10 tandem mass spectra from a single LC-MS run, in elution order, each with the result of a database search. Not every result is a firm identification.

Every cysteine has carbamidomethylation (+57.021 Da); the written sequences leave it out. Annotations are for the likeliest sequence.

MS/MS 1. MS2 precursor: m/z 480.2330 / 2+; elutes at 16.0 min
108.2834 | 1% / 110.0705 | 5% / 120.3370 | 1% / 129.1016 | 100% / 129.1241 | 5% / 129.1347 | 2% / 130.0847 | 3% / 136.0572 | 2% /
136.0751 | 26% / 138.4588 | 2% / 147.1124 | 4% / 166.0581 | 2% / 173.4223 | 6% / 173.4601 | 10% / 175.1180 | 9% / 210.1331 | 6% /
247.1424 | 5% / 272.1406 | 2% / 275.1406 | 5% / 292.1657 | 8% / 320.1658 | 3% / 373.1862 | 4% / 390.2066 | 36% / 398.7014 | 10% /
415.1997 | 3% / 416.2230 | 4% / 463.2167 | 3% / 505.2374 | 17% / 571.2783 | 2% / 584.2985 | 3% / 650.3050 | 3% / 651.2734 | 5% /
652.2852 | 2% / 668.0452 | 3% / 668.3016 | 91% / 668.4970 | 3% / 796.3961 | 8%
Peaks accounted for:
y5: 668.3016
y3: 390.2066
immonium Y: 136.0751
y4: 505.2374
y6 2+: 398.7014
y1: 175.1180
y6: 796.3961
b2: 292.1657
y5-NH3: 651.2734
b2-NH3: 275.1406
y3-NH3: 373.1862
First choice: YKYDTNR 90%
Elemental formula: C42H62N12O14 | Mass error: +0.6 ppm | Bonds covered: 5 of 6 | Precursor neutral mass: 958.451 Da | Order taken from the database: T5-N6

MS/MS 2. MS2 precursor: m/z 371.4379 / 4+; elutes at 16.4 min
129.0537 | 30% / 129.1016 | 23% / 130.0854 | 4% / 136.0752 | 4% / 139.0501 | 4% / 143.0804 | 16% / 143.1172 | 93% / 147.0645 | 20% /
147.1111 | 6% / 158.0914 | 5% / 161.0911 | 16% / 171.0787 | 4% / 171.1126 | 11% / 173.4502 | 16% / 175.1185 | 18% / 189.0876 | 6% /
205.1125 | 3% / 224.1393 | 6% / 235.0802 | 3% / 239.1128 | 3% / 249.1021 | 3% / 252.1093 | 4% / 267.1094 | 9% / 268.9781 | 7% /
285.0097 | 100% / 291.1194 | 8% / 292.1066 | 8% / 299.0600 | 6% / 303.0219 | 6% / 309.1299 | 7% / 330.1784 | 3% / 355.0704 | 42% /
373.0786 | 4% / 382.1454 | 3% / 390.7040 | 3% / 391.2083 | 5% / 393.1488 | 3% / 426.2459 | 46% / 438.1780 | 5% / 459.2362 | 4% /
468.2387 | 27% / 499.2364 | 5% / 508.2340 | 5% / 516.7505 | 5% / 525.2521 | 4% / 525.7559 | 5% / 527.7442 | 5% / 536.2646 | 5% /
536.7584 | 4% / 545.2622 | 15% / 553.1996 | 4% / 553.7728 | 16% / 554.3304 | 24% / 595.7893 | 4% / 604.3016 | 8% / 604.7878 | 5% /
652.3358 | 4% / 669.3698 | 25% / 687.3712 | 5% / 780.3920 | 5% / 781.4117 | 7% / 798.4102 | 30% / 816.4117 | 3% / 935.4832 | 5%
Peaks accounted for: nothing assigned
First choice: no peptide assigned
Precursor neutral mass: 1481.722 Da

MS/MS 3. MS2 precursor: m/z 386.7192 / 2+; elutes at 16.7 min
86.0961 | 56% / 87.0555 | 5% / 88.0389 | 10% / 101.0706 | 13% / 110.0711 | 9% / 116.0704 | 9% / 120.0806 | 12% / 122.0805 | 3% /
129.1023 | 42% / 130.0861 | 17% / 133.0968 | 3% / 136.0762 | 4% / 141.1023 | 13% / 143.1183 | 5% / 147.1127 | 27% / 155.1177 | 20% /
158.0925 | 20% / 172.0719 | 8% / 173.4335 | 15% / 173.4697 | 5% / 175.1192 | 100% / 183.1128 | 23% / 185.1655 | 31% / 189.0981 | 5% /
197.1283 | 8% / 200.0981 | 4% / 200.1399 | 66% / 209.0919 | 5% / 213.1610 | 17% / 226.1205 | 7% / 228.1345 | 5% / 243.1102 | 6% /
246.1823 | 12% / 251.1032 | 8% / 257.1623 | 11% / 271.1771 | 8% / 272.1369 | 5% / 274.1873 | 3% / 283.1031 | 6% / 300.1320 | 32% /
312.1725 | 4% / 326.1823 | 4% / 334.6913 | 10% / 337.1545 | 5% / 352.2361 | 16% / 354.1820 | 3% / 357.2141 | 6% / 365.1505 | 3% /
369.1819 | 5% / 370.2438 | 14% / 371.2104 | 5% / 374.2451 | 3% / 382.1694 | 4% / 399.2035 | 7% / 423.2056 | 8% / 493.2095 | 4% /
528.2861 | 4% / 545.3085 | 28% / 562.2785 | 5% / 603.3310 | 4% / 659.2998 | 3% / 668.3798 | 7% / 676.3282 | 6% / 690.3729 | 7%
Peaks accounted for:
a2: 200.1399
immonium L/I: 86.0961
y1-H2O: 129.1023
internal-GNQ: 300.1320
y5: 545.3085
y1: 147.1127
y1-NH3: 130.0861
immonium Q: 101.0706
y2: 246.1823
a3: 257.1623
b4: 399.2035
y3-NH3: 357.2141
a1: 87.0555
b2: 228.1345
b4-NH3: 382.1694
y5-NH3: 528.2861
y3: 374.2451
First choice: NIGNQVK 35%; or NLGNQVK 5%
Leucine and isoleucine cannot be told apart here.
Precursor neutral mass: 771.424 Da

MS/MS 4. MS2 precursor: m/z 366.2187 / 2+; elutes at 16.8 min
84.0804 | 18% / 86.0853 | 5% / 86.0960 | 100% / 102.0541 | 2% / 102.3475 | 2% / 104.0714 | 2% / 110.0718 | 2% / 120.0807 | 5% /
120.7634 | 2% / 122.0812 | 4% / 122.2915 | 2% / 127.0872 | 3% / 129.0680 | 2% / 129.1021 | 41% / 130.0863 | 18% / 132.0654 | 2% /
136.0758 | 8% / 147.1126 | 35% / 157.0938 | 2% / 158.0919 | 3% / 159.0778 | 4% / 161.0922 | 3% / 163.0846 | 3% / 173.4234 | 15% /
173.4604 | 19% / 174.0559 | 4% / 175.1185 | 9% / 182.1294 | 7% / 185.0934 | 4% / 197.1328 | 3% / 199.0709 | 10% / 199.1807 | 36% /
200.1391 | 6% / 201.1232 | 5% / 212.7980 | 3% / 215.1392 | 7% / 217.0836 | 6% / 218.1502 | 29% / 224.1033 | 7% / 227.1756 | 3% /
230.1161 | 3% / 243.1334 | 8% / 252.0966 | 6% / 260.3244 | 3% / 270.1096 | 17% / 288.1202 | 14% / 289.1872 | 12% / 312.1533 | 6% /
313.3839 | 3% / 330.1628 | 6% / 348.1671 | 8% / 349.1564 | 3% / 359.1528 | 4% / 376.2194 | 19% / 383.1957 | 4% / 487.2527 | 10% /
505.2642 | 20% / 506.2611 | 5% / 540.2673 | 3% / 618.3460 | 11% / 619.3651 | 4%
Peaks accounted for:
immonium L/I: 86.0960
y1-H2O: 129.1021
a2: 199.1807
y1: 147.1126
y2: 218.1502
y5: 505.2642
y4: 376.2194
y1-NH3: 130.0863
immonium K-NH3: 84.0804
internal-ESA-H2O: 270.1096
internal-ESA: 288.1202
y3: 289.1872
y6: 618.3460
y5-H2O: 487.2527
internal-ES-H2O: 199.0709
internal-IE: 243.1334
internal-IE-CO: 215.1392
internal-ES: 217.0836
y2-H2O: 200.1391
y2-NH3: 201.1232
internal-SA: 159.0778
internal-SAA: 230.1161
b2: 227.1756
immonium E: 102.0541
First choice: IIESAAK 98%
Elemental formula: C32H58N8O11 | Mass error: +0.5 ppm | Bonds covered: 6 of 6 | Precursor neutral mass: 730.423 Da | Order taken from the database: none

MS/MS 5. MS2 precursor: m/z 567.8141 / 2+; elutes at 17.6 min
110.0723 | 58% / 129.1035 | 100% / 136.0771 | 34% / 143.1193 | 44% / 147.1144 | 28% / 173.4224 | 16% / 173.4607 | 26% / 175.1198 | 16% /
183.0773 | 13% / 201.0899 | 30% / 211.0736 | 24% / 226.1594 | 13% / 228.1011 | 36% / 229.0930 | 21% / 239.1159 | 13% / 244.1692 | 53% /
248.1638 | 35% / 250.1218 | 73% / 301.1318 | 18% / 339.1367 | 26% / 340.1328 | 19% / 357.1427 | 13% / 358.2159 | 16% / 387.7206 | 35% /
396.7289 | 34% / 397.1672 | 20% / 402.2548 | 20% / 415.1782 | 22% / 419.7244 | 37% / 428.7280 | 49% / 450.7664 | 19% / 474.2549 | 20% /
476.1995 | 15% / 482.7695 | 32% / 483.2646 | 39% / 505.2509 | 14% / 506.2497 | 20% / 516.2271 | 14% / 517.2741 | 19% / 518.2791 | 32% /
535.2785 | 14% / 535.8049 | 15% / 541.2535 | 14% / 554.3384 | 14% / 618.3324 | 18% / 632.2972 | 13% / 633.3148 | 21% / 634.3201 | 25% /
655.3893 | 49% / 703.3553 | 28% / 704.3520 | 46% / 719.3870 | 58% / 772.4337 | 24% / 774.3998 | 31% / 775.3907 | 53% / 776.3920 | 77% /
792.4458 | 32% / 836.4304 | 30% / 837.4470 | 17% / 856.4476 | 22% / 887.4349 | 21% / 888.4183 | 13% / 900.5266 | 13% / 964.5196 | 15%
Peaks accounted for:
y1-H2O: 129.1035
a2: 143.1193
y2: 248.1638
y9 2+: 482.7695
b8: 774.3998
y8: 836.4304
y1: 147.1144
b7: 703.3553
y8-CH4SO: 772.4337
y9-NH3 2+: 474.2549
y9-CH4SO 2+: 450.7664
y9: 964.5196
y9-CH4SO: 900.5266
First choice: AVKDAM(ox)AAITK 55%; or AVKDAMASITK 25%
The fragments do not clearly separate these candidates.
Precursor neutral mass: 1133.614 Da
Probable co-eluting peptide: NYHTLM(ox)NPK (2+), giving y2 244.1692, y3 358.2159, b3 415.1782, y4 505.2509, b4 516.2271, y5 618.3324, y6 719.3870, y7 856.4476

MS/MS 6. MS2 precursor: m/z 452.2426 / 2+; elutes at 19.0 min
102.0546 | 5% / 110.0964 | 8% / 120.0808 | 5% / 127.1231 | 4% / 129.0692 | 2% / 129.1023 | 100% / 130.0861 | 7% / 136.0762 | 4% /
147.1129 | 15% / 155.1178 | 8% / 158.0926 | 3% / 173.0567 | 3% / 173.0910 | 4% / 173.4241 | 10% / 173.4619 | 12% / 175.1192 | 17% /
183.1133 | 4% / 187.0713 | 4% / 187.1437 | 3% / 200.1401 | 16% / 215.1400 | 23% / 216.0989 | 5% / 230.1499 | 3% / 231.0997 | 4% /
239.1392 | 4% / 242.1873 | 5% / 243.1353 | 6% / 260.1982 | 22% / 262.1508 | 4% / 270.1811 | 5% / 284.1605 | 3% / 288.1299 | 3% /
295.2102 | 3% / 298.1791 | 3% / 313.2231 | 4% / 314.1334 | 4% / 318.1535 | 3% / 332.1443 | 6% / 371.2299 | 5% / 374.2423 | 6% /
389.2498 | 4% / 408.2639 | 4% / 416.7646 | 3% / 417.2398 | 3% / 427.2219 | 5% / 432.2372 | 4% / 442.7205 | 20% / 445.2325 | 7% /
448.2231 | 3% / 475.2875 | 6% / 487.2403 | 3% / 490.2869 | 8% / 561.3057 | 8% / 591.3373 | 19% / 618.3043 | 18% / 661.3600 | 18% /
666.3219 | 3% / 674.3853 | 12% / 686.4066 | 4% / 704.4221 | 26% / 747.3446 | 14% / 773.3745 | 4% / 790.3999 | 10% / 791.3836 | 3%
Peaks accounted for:
y1-H2O: 129.1023
a2: 215.1400
y2: 260.1982
y6: 661.3600
y1: 147.1129
y7: 790.3999
y1-NH3: 130.0861
y4: 475.2875
y3: 374.2423
b2: 243.1353
y2-H2O: 242.1873
immonium E: 102.0546
y7-NH3: 773.3745
First choice: IEGETNLK 95%
Elemental formula: C38H66N10O15 | Mass error: -0.3 ppm | Bonds covered: 6 of 7 | Precursor neutral mass: 902.471 Da | Order taken from the database: G3-E4

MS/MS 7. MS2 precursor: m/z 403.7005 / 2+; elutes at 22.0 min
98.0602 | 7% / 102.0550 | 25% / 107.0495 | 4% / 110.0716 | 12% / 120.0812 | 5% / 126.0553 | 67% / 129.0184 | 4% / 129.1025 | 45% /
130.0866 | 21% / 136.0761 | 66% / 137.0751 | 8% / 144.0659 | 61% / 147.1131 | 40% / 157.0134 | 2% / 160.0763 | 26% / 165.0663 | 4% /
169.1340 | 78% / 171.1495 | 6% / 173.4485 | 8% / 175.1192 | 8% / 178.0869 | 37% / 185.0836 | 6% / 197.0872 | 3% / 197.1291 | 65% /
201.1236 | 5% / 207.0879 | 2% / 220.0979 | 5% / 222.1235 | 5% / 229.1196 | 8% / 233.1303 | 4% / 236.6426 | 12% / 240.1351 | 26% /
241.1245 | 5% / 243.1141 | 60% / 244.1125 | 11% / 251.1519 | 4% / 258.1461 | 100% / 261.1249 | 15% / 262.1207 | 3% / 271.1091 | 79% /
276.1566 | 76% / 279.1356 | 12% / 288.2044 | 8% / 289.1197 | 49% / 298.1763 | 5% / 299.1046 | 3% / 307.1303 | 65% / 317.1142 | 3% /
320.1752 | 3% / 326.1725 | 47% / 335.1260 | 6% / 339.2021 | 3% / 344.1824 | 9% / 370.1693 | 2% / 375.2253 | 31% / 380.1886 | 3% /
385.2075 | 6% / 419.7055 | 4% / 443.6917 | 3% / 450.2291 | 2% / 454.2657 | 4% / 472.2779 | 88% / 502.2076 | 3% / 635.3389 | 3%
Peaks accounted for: nothing assigned
First choice: not identified
Precursor neutral mass: 805.386 Da

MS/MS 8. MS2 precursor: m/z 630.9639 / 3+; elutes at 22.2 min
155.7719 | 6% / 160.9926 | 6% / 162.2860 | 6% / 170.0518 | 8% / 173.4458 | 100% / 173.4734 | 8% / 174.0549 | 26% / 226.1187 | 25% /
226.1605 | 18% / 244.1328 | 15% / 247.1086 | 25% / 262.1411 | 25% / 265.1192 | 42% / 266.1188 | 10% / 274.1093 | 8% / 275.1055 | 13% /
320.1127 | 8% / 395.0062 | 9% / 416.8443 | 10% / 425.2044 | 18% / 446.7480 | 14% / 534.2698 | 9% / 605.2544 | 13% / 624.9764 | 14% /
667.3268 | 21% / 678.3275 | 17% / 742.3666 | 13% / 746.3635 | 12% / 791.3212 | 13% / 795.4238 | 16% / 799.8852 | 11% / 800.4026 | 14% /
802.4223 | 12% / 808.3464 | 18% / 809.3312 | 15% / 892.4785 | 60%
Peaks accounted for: nothing assigned
First choice: no peptide assigned
Precursor neutral mass: 1889.870 Da

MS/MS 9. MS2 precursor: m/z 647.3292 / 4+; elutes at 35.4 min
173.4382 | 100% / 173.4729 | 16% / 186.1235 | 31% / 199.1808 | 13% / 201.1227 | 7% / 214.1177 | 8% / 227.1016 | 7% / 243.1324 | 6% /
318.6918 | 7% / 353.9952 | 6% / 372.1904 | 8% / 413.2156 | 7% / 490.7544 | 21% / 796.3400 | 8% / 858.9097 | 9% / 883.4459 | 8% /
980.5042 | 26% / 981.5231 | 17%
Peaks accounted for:
a2: 186.1235
y8: 980.5042
y8 2+: 490.7544
y7: 883.4459
b2: 214.1177
y3: 413.2156
First choice: NVIIEEIKM(ox)YEDIPEEIVHEK 60%
Precursor neutral mass: 2585.288 Da

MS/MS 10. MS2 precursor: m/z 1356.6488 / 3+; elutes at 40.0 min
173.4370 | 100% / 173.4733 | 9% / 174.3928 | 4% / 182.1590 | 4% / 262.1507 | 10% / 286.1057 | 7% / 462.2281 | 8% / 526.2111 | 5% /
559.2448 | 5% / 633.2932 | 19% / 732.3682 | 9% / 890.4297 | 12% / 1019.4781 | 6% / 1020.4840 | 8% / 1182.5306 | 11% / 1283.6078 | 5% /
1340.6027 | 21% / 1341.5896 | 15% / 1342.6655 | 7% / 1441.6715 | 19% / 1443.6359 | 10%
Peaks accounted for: nothing assigned
First choice: none found
Precursor neutral mass: 4066.925 Da

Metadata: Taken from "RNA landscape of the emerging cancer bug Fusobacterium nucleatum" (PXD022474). Sample source (organism): Fusobacterium nucleatum subsp. nucleatum ATCC 23726. The sample: strain: ATCC 23726. Proteolysis was carried out with trypsin. Recorded with HCD fragmentation (instrument: Orbitrap Fusion).